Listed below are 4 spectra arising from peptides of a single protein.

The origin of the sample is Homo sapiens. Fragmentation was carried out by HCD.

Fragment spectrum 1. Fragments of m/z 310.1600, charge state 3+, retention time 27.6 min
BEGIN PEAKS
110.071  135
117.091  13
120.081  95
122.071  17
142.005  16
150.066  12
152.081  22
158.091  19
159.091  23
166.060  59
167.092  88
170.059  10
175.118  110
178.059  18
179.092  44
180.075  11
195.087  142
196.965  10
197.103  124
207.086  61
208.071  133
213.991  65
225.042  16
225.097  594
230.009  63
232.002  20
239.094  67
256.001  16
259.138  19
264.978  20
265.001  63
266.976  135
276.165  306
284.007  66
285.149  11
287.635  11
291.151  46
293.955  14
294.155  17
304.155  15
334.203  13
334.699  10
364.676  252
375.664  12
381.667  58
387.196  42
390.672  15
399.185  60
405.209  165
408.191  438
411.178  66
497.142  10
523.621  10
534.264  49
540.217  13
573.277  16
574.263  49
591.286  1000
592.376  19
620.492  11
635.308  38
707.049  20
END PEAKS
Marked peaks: 110.071: immonium H, 158.091: y1-NH3, 159.091: immonium W, 175.118: y1, 197.103: internal SH-CO, 207.086: internal SH-H2O, 225.097: internal SH, 259.138: y2-NH3, 276.165: y2, 287.635: y4-NH3++, 304.155: parent-H2O+++, 364.676: y5++, 387.196: y3-H2O, 399.185: y6-H2O++, 405.209: y3, 408.191: y6++, 411.178: internal SHW, 540.217: internal SHWE, 573.277: y4-H2O, 574.263: y4-NH3, 591.286: y4
Best match: LSHWETR
Confidence in the match: 99%
Competing matches: n/a

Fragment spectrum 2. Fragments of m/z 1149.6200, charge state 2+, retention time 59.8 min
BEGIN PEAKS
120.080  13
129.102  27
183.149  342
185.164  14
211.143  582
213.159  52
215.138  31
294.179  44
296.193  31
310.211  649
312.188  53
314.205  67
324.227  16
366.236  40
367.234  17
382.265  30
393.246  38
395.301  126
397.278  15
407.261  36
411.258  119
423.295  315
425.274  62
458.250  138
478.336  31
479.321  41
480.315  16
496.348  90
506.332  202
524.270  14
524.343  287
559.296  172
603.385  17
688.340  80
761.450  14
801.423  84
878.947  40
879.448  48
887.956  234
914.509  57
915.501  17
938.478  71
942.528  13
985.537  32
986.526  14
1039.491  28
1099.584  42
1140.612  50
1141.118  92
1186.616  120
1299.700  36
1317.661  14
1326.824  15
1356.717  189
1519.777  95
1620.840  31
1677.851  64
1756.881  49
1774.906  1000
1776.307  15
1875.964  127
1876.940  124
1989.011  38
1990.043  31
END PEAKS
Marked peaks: 183.149: a2, 185.164: internal IV-CO, 211.143: b2, 213.159: internal IV, 215.138: internal LT, 294.179: internal LTP-H2O, 296.193: internal VLT-H2O, 310.211: b3, 312.188: internal LTP, 314.205: internal VLT, 395.301: a4, 411.258: internal VLTP, 423.295: b4, 458.250: y3, 496.348: a5, 506.332: b5-H2O, 524.343: b5, 559.296: y4, 603.385: b6-H2O, 688.340: y5, 761.450: b8-H2O, 801.423: y6, 878.947: y16-H2O++, 879.448: y16-NH3++, 887.956: y16++, 914.509: y7, 938.478: y17++, 942.528: b9, 985.537: y8, 1099.584: y9, 1140.612: parent-H2O++, 1141.118: parent-NH3++, 1186.616: y10, 1299.700: y11, 1356.717: y12, 1519.777: y13, 1620.840: y14, 1677.851: y15, 1756.881: y16-H2O, 1774.906: y16, 1875.964: y17
Best match: PIVLTPGTYGLSNALLETPWR
Confidence in the match: 99%
Competing matches: n/a

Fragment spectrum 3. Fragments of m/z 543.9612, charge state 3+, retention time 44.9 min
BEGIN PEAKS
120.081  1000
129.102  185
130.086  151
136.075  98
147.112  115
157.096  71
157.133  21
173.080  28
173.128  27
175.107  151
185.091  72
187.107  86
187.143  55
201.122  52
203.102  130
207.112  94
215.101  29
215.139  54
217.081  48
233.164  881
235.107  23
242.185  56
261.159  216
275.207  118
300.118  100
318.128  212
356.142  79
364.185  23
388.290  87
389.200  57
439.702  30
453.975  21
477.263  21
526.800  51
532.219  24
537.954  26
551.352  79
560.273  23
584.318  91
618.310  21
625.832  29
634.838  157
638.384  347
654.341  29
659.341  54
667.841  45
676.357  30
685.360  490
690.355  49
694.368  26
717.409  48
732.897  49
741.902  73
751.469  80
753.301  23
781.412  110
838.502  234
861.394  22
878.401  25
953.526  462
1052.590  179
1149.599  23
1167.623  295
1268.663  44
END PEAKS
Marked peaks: 120.081: immonium F, 129.102: y1-H2O, 130.086: y1-NH3, 136.075: immonium Y, 147.112: y1, 173.128: internal SL-CO, 175.107: internal TT-CO, 185.091: internal TT-H2O, 187.107: internal DV-CO, 187.143: internal LT-CO, 201.122: internal SL, 203.102: internal TT, 215.101: internal DV, 215.139: internal LT, 217.081: internal TD, 233.164: a2, 242.185: internal LK, 261.159: b2, 275.207: y2, 300.118: internal TTD-H2O, 318.128: internal TTD, 364.185: internal LSY, 388.290: y3, 477.263: y8++, 526.800: y9++, 537.954: parent-H2O+++, 551.352: y4, 560.273: b5-H2O, 584.318: y10++, 625.832: y11-H2O++, 634.838: y11++, 638.384: y5, 659.341: b6-H2O, 676.357: y12-H2O++, 685.360: y12++, 732.897: y13-H2O++, 741.902: y13++, 751.469: y6, 838.502: y7, 861.394: b8-H2O, 953.526: y8, 1052.590: y9, 1149.599: y10-H2O, 1167.623: y10, 1268.663: y11
Best match: FLTTDVDSLSYLKK
Confidence in the match: 99%
Competing matches: n/a

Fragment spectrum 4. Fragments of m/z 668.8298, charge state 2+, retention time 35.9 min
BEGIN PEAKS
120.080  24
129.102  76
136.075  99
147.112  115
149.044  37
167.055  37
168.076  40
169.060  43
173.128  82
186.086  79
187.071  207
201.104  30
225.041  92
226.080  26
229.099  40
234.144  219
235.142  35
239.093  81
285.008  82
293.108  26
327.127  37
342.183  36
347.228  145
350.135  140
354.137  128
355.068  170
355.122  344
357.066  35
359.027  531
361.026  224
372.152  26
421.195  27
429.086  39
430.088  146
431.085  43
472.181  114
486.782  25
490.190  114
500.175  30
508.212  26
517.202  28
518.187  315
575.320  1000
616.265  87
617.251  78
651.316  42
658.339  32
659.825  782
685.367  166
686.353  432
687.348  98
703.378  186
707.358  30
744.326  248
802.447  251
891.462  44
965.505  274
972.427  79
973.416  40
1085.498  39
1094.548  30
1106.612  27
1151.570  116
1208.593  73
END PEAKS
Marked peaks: 129.102: y1-H2O, 136.075: immonium Y, 147.112: y1, 168.076: b2-H2O, 169.060: b2-NH3, 186.086: b2, 187.071: internal GE, 201.104: internal PM-CO, 226.080: b3-NH3, 229.099: internal PM, 234.144: y2, 342.183: internal PML, 347.228: y3, 350.135: internal GEY, 354.137: b4-H2O, 355.122: b4-NH3, 372.152: b4, 517.202: b5-H2O, 518.187: b5-NH3, 575.320: y5, 616.265: b6-H2O, 617.251: b6-NH3, 659.825: parent-H2O++, 685.367: y6-H2O, 686.353: y6-NH3, 703.378: y6, 744.326: b7-H2O, 802.447: y7, 965.505: y8, 972.427: b9-H2O, 1085.498: b10-H2O, 1094.548: y9, 1151.570: y10, 1208.593: y11
Best match: QGGEYVQPMLSK
Confidence in the match: 99%
Competing matches: n/a

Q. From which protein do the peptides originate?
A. Transport and Golgi organization protein 2 homolog (TANGO2, Q6ICL3).

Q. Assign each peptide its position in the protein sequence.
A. FLTTDVDSLSYLKK (95-108), PIVLTPGTYGLSNALLETPWR (145-165), QGGEYVQPMLSK (212-223), LSHWETR (262-268).

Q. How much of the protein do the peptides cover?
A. 20%, that is 54 of 276 residues.